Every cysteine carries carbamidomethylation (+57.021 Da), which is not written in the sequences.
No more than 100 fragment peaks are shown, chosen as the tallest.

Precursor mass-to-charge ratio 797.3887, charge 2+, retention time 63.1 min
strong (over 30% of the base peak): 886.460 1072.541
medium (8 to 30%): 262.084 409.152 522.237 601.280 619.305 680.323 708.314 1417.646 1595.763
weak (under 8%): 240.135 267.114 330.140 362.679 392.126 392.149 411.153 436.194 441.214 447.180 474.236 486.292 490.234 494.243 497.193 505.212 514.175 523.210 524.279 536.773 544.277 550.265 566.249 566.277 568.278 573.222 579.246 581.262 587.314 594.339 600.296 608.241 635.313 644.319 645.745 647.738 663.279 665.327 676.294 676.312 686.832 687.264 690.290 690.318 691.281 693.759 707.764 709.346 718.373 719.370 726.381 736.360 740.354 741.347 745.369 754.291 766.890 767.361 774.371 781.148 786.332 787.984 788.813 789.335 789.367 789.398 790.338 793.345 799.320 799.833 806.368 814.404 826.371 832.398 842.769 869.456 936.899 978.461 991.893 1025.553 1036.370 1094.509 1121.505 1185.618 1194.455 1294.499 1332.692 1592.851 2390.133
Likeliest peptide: NM[Oxidation]FLWPAVQQESK
Certainty: near certain
Not ruled out: n/a
Modified residues: oxidation on M2; Molecular formula: C72H108N18O21S; Monoisotopic mass: 1592.7657 Da; Share of listed intensity explained: 53%; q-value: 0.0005; Observed mass: 1592.763 Da; Stretches of unproven order: N1-M2, Q9-K13
Ion assignments:
* 262.08 = b_2
* 392.13 = b_3-NH3
* 409.15 = b_3
* 494.24 = a_4
* 505.21 = b_4-NH3
* 522.24 = b_4
* 524.28 = int. PAVQQ
* 536.77 = y_9++
* 619.31 = y_5
* 644.32 = b_5-CH4SO
* 680.32 = a_5
* 691.28 = b_5-NH3
* 708.31 = b_5
* 718.37 = y_6
* 789.40 = y_7
* 886.46 = y_8
* 1072.54 = y_9
* 1185.62 = y_10
* 1332.69 = y_11

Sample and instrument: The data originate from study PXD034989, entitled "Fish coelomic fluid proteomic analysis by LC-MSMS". Digest: trypsin. Instrument used: timsTOF Pro.